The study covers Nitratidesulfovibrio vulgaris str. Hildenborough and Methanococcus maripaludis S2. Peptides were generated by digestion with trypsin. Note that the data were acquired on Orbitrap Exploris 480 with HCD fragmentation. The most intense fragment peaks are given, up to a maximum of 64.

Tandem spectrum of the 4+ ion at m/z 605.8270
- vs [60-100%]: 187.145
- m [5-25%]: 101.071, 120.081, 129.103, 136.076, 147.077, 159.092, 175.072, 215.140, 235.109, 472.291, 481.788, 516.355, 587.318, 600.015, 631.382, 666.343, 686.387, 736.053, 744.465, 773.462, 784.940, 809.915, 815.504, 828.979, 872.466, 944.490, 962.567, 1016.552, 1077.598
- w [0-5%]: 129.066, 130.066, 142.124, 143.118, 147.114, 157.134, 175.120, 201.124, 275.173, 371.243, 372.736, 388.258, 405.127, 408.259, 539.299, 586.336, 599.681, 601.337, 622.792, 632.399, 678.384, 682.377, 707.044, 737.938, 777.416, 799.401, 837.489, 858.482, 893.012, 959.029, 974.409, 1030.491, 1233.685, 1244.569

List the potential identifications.
TISSDDQQAKLGVDFAIDKLGAK
Probability correct: 0.99

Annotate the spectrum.
* 187.145 = a2
* 129.103 = y1-H2O
* 120.081 = Imm-F
* 744.465 = y7
* 215.140 = b2
* 815.504 = y8
* 631.382 = y6
* 101.071 = Imm-Q
* 736.053 = y21 3+
* 962.567 = y9
* 1077.598 = y10
* 773.462 = y15 2+
* 1016.552 = y19 2+
* 481.788 = y9 2+
* 175.072 = int SS
* 516.355 = y5
* 147.077 = int SS-CO
* 828.979 = y16-NH3 2+
* 1233.685 = y12
* 388.258 = y4
* 893.012 = y17-NH3 2+
* 837.489 = y16 2+
* 737.938 = y14 2+
* 707.044 = y20 3+
* 405.127 = int SSDD
* 147.114 = y1
* 372.736 = y7 2+
* 129.066 = int GA
* 959.029 = y18 2+
* 408.259 = y8 2+
* 201.124 = y2-NH3
* 539.299 = y10 2+
* 275.173 = y3

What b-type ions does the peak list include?
b2.

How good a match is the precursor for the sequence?
The calculated m/z is 605.8221, so the error is +8.0 ppm.

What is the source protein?
High-affinity branched chain amino acid ABC transporter, periplasmic branched chain amino acid-binding protein (DVU_0547, Q72EN0, Nitratidesulfovibrio vulgaris), residues 143 to 165.